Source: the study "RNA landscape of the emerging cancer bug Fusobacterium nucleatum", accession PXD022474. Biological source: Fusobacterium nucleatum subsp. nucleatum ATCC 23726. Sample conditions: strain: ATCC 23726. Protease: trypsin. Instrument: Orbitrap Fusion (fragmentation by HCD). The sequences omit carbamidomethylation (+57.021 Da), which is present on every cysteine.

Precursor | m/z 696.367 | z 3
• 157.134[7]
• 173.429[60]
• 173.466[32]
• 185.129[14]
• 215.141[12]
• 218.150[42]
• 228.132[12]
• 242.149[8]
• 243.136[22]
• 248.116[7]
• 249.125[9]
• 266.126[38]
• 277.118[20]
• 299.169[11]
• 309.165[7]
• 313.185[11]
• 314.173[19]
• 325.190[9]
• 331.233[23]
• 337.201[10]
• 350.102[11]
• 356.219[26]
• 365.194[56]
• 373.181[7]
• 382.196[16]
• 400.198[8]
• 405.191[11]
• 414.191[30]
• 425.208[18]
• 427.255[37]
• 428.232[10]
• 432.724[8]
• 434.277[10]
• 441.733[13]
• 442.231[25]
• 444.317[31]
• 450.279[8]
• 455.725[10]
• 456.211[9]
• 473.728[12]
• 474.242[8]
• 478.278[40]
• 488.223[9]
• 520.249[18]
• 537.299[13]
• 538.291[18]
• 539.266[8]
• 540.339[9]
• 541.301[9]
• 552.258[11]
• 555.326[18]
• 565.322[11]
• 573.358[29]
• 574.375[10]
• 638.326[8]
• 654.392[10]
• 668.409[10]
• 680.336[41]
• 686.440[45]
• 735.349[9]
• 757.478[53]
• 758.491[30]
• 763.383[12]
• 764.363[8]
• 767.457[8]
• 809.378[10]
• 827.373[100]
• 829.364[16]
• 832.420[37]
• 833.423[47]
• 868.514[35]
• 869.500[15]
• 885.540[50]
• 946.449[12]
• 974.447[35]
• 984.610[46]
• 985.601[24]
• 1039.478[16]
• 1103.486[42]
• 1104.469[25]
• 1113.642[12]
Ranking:
* GAHVISDM[+15.9949]FEVQAIELIAK | 99%
Theoretical neutral mass: 2086.0769 Da; Share of listed intensity explained: 60%; Protein match: Alcohol dehydrogenase, iron-dependent (HMPREF0397_0443, D5RB58); Position in protein: 207-225; Measured neutral mass: 2086.079 Da
Marked peaks: 218.150 = y(2); 331.233 = y(3); 444.317 = y(4); 573.358 = y(5); 686.440 = y(6); 757.478 = y(7); 885.540 = y(8); 984.610 = y(9); 1113.642 = y(10); 266.126 = b(3); 365.194 = b(4); 478.278 = b(5); 680.336 = b(7); 827.373 = b(8); 414.191 = b(8)++; 974.447 = b(9); 1103.486 = b(10); 868.514 = y(8)-NH3; 248.116 = b(3)-H2O; 1039.478 = b(10)-CH4SO; 337.201 = a(4); 946.449 = a(9); 157.134 = int AI-CO; 185.129 = int AI; 215.141 = int IE-CO; 228.132 = int VQ; 243.136 = int IE; 249.125 = int FE-CO; 277.118 = int FE; 313.185 = int QAI; 314.173 = int AIE; 350.102 = int SDM[+15.9949]; 356.219 = int IEL; 427.255 = int AIEL; 442.231 = int QAIE